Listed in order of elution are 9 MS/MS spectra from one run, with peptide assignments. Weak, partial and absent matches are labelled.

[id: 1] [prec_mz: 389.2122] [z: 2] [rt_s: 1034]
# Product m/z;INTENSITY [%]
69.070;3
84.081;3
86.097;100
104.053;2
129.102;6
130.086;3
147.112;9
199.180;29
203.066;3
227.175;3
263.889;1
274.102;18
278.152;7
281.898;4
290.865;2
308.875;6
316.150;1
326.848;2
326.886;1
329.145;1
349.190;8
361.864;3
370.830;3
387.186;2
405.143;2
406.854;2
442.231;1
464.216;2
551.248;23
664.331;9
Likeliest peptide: IISDAMK (0.95)
What each peak is:
| m/z | ion |
|---|---|
| 84.08 | immonium K-NH3 |
| 86.10 | immonium L/I |
| 104.05 | immonium M |
| 129.10 | y1-H2O |
| 130.09 | y1-NH3 |
| 147.11 | y1 |
| 199.18 | a2 |
| 203.07 | internal-SD |
| 227.18 | b2 |
| 274.10 | internal-SDA |
| 278.15 | y2 |
| 316.15 | internal-ISD |
| 349.19 | y3 |
| 387.19 | internal-ISDA |
| 405.14 | internal-SDAM |
| 464.22 | y4 |
| 551.25 | y5 |
| 664.33 | y6 |

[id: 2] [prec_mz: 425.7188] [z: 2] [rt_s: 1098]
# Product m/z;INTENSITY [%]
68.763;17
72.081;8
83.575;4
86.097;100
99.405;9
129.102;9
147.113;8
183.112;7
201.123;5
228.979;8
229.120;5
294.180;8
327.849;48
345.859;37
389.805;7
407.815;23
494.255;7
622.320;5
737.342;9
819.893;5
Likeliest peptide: LDQAEFK (0.90)
What each peak is:
| m/z | ion |
|---|---|
| 86.10 | immonium L/I |
| 129.10 | y1-H2O |
| 147.11 | y1 |
| 201.12 | a2 |
| 229.12 | b2 |
| 294.18 | y2 |
| 494.26 | y4 |
| 622.32 | y5 |
| 737.34 | y6 |

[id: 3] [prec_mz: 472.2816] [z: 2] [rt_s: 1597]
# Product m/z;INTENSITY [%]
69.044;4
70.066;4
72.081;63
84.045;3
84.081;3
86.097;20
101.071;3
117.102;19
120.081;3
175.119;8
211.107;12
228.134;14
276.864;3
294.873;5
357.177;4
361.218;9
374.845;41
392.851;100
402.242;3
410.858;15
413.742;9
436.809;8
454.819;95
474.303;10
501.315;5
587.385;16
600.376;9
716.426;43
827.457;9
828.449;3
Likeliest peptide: VQELIVSR (0.95)
What each peak is:
| m/z | ion |
|---|---|
| 72.08 | immonium V |
| 84.05 | immonium E-H2O |
| 86.10 | immonium L/I |
| 101.07 | immonium Q |
| 175.12 | y1 |
| 211.11 | b2-NH3 |
| 228.13 | b2 |
| 357.18 | b3 |
| 361.22 | y3 |
| 413.74 | y7-H2O 2+ |
| 474.30 | y4 |
| 587.39 | y5 |
| 716.43 | y6 |
| 827.46 | y7-NH3 |

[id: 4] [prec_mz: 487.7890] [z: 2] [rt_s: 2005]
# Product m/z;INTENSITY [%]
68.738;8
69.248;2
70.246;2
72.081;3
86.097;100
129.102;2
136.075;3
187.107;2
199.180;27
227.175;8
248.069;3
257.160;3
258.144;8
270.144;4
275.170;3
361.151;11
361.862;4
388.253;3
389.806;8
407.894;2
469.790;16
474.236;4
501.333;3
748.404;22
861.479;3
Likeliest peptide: EKLCLLQK (0.70)
What each peak is:
| m/z | ion |
|---|---|
| 86.10 | immonium L/I |
| 129.10 | y1-H2O |
| 199.18 | internal-LL-CO |
| 227.18 | internal-LL |
| 257.16 | y2-H2O |
| 258.14 | b2 |
| 275.17 | y2 |
| 388.25 | y3 |
| 474.24 | b4 |
| 501.33 | y4 |

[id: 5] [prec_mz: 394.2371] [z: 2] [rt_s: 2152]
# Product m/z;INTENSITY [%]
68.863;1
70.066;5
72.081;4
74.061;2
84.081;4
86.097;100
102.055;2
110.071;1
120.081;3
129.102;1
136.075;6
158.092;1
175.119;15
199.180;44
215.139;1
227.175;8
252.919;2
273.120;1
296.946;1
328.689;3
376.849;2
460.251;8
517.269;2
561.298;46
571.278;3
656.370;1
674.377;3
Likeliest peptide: LITGLDR (0.80)
What each peak is:
| m/z | ion |
|---|---|
| 74.06 | immonium T |
| 86.10 | immonium L/I |
| 158.09 | y1-NH3 |
| 175.12 | y1 |
| 199.18 | a2 |
| 215.14 | internal-IT |
| 227.18 | b2 |
| 273.12 | y2-NH3 |
| 328.69 | y6-H2O 2+ |
| 460.25 | y4 |
| 561.30 | y5 |
| 656.37 | y6-H2O |
| 674.38 | y6 |

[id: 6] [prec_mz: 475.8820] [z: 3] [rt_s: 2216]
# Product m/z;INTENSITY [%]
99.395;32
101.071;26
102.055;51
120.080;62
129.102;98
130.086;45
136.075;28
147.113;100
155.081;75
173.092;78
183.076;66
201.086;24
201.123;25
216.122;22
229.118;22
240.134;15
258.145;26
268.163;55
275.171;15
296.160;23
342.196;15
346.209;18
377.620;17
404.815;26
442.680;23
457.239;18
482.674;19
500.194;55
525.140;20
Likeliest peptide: no reliable match

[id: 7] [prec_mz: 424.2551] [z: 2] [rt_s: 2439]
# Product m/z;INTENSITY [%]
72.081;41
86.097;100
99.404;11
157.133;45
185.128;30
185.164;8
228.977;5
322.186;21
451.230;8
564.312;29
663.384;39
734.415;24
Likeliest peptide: LAVIEFR (0.95)
What each peak is:
| m/z | ion |
|---|---|
| 72.08 | immonium V |
| 86.10 | immonium L/I |
| 157.13 | a2 |
| 185.13 | b2 |
| 322.19 | y2 |
| 451.23 | y3 |
| 564.31 | y4 |
| 663.38 | y5 |
| 734.42 | y6 |

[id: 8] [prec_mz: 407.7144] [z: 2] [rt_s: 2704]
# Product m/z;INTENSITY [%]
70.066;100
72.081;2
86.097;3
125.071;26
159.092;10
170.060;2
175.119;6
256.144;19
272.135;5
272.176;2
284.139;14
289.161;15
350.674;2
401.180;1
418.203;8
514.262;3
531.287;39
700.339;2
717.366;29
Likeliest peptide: unknown

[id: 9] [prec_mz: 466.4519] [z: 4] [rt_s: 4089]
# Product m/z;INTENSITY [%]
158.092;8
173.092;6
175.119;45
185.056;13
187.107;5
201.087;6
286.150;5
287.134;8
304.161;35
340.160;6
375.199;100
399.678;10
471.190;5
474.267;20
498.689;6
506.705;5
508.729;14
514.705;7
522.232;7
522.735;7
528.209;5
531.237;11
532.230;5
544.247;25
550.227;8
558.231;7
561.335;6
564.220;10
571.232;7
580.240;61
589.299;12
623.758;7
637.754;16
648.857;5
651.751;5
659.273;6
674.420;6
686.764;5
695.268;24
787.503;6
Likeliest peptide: no confident match

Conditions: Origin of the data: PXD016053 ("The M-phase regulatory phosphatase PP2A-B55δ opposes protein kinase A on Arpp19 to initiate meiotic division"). Species: Xenopus laevis. The enzyme used for digestion was trypsin. What were the spectra measured on? Q Exactive Plus.